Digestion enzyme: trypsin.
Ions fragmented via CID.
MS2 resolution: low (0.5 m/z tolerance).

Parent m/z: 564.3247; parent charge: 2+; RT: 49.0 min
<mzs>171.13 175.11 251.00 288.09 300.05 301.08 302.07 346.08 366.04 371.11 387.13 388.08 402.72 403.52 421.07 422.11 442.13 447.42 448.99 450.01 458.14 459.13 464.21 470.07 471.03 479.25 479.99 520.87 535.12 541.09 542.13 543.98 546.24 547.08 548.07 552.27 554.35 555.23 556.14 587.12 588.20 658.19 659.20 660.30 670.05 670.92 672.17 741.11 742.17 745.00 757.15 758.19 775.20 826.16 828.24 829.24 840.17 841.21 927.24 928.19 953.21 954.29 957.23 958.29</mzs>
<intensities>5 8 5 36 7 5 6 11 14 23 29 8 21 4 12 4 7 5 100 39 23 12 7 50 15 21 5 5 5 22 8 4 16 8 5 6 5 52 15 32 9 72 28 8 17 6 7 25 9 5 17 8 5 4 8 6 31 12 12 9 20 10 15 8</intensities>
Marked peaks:
658.19,y6
555.23,parent-H2O^2
470.07,b5
288.09,y2
587.12,y5
840.17,b9
387.13,y3
659.20,y6+i
741.11,b8
371.11,b4
458.14,y4
541.09,b6
479.25,y9^2
953.21,b10
670.05,b7
757.15,y7
957.23,y9
471.03,b5+i
841.21,b9+i
954.29,b10+i
588.20,y5+i
742.17,b8+i
828.24,y8
758.19,y7+i
388.08,y3+i
958.29,y9+i
175.11,y1
542.13,b6+i
442.13,a5
300.05,b3
670.92,b7+i
Suggested sequence: AVEAVAEAVLR
Conf.: secure
Next best: none found
Elemental formula: C49H86N14O16
Theoretical neutral mass: 1126.6346 Da
Precursor error: +0.2 ppm
Matched intensity: 62%
Cleavages seen: 9 of 10
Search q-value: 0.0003
Precursor neutral mass: 1126.635 Da